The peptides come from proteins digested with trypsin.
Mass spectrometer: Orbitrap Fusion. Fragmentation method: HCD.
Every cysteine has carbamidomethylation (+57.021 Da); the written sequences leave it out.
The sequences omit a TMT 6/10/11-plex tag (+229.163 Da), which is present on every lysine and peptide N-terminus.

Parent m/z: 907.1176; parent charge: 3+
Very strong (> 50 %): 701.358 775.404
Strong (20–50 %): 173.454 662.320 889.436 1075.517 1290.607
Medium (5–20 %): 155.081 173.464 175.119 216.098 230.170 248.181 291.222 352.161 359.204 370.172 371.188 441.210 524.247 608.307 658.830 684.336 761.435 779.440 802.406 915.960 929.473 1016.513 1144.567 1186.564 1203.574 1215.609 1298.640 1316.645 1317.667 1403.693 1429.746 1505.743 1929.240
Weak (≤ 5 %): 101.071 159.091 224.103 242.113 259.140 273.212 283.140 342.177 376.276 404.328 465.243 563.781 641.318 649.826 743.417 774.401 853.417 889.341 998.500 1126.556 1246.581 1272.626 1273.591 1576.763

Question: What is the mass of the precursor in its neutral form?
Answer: 2718.331 Da, the result of (m/z minus 1.00728) times 3.

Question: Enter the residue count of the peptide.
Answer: 24 amino acid residues.

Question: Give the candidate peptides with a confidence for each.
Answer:
1. STEDLPGSQATLSQWSTPGSTPSR [99%]

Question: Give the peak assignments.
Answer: 101.071: Q immonium, 155.081: PG internal, 159.091: W immonium, 175.119: y1, 216.098: SQ internal, 224.103: PGS-H2O internal, 230.170: tag ion, 242.113: PGS internal, 342.177: y3-NH3, 359.204: y3, 370.172: PGSQ internal, 441.210: PGSQA internal, 662.320: b4, 684.336: y7-NH3, 701.358: y7, 775.404: b5, 802.406: y8, 889.436: y9, 929.473: b7, 998.500: b8-H2O, 1016.513: b8, 1075.517: y10, 1126.556: b9-H2O, 1144.567: b9, 1203.574: y11, 1215.609: b10, 1273.591: y12-NH3, 1290.607: y12, 1298.640: b11-H2O, 1316.645: b11, 1403.693: y13, 1429.746: b12

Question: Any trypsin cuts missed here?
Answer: There are none.

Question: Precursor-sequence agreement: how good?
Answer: By calculation the m/z is 907.1173, which means an error of +0.4 ppm.

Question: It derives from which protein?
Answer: Protein MENT (MENT, Q9BUN1), residues 161 to 184.